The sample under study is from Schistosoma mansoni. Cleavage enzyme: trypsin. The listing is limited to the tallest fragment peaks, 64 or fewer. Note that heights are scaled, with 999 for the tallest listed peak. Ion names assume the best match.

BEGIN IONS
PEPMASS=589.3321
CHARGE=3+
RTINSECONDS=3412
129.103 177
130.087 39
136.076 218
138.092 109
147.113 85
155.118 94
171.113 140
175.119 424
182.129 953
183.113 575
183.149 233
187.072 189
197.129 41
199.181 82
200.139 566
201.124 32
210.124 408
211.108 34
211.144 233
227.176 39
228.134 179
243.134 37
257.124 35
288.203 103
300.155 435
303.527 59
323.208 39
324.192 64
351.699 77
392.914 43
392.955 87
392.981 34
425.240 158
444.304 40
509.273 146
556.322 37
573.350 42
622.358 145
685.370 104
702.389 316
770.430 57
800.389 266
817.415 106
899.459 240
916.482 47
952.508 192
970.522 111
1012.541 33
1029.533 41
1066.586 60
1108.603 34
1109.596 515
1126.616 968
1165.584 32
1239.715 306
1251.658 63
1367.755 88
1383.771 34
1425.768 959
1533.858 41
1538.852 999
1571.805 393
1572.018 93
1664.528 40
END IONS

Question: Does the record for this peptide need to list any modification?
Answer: Nope.

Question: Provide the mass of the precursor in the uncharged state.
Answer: First m/z − 1.00728, then × 3: 1764.974 Da.

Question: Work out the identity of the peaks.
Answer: y1 (175.119), y3 (444.304), y4 (573.350), y5 (702.389), y5++ (351.699), y6 (817.415), y7 (916.482), y9 (1126.616), y10 (1239.715), y12 (1425.768), y13 (1538.852), b2 (228.134), y4-NH3 (556.322), y6-NH3 (800.389), y7-NH3 (899.459), y8-NH3 (1012.541), y9-H2O (1108.603), y9-NH3 (1109.596), b2-H2O (210.124), b2-NH3 (211.108), b3-H2O (323.208), b3-NH3 (324.192), b5-H2O (509.273), b6-H2O (622.358), a2 (200.139), int IG (171.113), int LP-CO (183.149), int GE (187.072), int LP (211.144), int EL (243.134), int IGE (300.155), int PLVD (425.240)

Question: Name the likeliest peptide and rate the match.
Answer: QVIGELPLVDEELRR
Probability: 99%
Also possible: nothing close